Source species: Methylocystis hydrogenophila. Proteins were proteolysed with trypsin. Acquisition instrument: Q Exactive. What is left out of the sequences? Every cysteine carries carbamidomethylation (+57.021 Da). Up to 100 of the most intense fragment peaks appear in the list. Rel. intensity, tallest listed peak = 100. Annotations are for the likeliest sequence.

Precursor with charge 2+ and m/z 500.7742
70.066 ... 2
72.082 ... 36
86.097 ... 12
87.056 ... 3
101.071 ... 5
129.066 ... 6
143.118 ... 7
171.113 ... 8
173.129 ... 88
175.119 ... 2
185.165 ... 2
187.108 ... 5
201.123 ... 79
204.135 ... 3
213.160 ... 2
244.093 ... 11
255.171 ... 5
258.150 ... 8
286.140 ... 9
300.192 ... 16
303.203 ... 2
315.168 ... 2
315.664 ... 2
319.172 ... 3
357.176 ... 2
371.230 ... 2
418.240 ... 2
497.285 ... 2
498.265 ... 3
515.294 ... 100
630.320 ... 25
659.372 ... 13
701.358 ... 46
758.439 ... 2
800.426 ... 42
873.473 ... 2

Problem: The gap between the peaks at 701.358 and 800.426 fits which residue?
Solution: Delta = 99.068; match: valine (V) (residue mass 99.068).

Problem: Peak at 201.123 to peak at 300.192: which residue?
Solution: Delta = 99.069; match: valine (V) (residue mass 99.068).

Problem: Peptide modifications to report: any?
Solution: Nope.

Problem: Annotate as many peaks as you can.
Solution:
  515.294 y5+
  173.129 a2+
  201.123 b2+
  701.358 y7+
  800.426 y8+
  72.082 imm V
  630.320 y6+
  300.192 b3+
  86.097 imm L/I
  286.140 int VAD
  171.113 int VA
  258.150 y5++
  143.118 int VA-CO
  319.172 y3+
  498.265 y5-NH3+
  315.664 y6++
  497.285 y5-H2O+
  185.165 int LV-CO
  175.119 y1+
  418.240 y4+
  213.160 int LV
  70.066 imm P
  371.230 b4+

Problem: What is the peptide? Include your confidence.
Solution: SLVADPVGSR
How sure: 99%